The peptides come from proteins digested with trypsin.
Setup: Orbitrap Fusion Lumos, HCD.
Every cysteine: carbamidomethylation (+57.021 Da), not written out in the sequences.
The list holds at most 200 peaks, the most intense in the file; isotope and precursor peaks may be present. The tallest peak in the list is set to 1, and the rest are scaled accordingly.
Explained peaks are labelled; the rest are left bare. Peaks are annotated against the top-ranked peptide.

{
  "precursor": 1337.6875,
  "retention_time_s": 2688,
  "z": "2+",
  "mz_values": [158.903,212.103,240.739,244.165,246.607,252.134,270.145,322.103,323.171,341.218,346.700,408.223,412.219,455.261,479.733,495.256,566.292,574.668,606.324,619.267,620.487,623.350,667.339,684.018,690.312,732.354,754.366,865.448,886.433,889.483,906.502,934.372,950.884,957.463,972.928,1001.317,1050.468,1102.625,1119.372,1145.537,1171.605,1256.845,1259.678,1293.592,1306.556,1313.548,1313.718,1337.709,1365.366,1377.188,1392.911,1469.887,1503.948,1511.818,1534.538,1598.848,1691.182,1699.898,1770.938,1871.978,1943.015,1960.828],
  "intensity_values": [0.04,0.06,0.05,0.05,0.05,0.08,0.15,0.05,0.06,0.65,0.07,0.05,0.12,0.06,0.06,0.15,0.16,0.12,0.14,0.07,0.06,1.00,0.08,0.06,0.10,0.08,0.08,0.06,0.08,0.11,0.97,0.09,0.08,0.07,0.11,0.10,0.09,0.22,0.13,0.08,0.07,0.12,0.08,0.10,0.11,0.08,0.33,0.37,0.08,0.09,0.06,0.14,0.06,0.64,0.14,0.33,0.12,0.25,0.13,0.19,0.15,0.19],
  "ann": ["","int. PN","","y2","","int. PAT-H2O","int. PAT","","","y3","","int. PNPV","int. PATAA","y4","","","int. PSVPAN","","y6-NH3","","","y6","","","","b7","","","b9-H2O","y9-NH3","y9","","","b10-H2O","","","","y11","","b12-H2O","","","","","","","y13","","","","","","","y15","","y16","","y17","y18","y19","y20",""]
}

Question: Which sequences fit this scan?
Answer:
1. YDIPATAATATSPTPNPVPSVPANPPK: confident, 99%

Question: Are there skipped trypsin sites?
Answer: Count: 0.

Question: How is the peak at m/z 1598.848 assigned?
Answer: The peak at m/z 1598.848 is the ion y16, which here means the last 16 residues (SPTPNPVPSVPANPPK), charge 1+.